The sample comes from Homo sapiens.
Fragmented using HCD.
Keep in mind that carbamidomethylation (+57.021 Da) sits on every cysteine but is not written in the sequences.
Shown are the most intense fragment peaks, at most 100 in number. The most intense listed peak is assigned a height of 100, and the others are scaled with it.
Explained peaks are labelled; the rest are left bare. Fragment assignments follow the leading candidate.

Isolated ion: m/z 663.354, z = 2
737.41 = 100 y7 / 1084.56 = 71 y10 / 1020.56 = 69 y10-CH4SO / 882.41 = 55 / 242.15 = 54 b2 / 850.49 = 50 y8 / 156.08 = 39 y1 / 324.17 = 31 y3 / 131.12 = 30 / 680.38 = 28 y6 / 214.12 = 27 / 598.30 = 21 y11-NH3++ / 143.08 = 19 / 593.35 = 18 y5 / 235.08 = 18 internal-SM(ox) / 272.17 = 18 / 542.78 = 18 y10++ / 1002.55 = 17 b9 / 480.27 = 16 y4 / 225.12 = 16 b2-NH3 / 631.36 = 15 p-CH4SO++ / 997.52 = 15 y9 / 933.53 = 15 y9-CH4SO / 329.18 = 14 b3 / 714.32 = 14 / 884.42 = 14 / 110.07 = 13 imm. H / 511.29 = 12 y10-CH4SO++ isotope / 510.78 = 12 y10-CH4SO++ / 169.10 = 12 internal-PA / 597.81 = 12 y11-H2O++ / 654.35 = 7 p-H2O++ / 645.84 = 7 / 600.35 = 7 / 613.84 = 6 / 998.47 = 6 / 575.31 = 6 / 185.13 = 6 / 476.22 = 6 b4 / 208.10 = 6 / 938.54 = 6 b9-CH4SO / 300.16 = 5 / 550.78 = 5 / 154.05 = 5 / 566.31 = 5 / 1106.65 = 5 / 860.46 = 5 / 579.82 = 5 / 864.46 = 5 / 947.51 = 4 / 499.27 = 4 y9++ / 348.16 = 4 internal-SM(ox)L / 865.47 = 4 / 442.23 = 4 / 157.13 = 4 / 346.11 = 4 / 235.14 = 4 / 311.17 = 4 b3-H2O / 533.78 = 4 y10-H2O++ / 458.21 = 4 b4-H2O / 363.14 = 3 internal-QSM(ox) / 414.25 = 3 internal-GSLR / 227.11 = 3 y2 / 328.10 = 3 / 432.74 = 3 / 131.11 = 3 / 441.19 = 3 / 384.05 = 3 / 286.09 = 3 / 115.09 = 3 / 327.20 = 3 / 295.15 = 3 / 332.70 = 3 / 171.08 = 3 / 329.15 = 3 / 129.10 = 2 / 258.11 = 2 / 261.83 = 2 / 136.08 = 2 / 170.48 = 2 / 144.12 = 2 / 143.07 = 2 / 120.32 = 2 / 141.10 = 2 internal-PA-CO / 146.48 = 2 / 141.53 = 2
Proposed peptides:
1. LQSM(ox)LGSLRPAH [0.99]
Modified residues: oxidation on M4 | Calculated mass: 1324.6922 Da | Share of listed intensity explained: 68% | Cleavages seen: 10 of 11 | Protein's organism: Homo sapiens | Observed mass: 1324.693 Da